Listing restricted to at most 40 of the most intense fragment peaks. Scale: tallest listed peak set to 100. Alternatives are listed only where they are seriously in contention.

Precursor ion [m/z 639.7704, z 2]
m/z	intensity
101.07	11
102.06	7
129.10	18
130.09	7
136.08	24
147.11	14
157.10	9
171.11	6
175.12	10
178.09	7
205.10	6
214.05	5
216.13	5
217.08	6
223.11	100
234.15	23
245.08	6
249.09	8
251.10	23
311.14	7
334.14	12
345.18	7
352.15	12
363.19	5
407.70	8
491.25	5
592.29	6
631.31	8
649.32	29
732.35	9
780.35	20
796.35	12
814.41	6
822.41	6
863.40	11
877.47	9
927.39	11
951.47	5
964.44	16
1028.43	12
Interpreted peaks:
m/z 223.11: a2
m/z 649.32: y6
m/z 136.08: Imm-Y
m/z 234.15: y2
m/z 251.10: b2
m/z 129.10: y1-H2O
m/z 964.44: y9-CH4SO
m/z 147.11: y1
m/z 334.14: b3-H2O
m/z 796.35: y7
m/z 352.15: b3
m/z 1028.43: y9
m/z 101.07: Imm-Q
m/z 863.40: y8-CH4SO
m/z 927.39: y8
m/z 732.35: y7-CH4SO
m/z 631.31: y6-H2O
m/z 130.09: y1-NH3
m/z 102.06: Imm-E
m/z 345.18: y3-H2O
m/z 217.08: internal ES
m/z 592.29: y5
m/z 363.19: y3
m/z 491.25: y4
m/z 216.13: y2-H2O
Top candidate: SYTMM(+15.99)GTQESK
Certainty: 0.70
Other contenders: SYTM(+15.99)MGTQESK - 0.30
Neutral mass: 1277.526 Da

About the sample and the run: The sample is from Drosophila melanogaster. Cleavage enzyme: trypsin. Recorded with HCD fragmentation (instrument: Q Exactive).